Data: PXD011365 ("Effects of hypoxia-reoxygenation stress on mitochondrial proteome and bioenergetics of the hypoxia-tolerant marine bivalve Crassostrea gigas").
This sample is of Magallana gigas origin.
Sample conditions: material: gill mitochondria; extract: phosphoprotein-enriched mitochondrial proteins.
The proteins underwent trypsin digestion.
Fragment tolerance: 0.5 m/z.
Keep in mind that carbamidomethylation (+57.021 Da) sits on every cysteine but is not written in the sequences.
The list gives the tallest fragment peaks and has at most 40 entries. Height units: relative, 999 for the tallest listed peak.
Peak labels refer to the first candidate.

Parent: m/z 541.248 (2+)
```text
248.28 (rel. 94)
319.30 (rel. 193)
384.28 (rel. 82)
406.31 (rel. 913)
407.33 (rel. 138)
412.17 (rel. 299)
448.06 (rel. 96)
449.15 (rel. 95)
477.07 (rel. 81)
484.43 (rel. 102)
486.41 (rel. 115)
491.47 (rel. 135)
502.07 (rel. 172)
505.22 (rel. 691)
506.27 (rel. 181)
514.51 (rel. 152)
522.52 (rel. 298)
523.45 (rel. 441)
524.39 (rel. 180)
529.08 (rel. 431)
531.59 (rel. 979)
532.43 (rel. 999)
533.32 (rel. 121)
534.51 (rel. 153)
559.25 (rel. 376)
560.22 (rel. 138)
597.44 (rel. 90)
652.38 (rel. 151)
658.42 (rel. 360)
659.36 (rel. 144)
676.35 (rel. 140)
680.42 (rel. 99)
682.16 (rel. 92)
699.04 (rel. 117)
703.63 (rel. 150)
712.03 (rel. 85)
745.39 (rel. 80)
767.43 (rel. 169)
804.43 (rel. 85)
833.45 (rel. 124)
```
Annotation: y3 319.30, y4 406.31, y5 505.22, y6 652.38, y7 767.43, y7^2+ 384.28, b6 676.35, b4-H2O 412.17, b5-H2O 559.25, b6-H2O 658.42, b7-H2O 745.39, b8-NH3 833.45, prec-H2O^2+ 532.43, y4 isotope 407.33, y5 isotope 506.27
Shortlist:
1. EGQDFVSSGR, 99%
Elemental formula: C44H68N14O18; Monoisotopic mass: 1080.4836 Da; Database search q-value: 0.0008; Residues whose order the peaks leave open: E1-Q3, S8-R10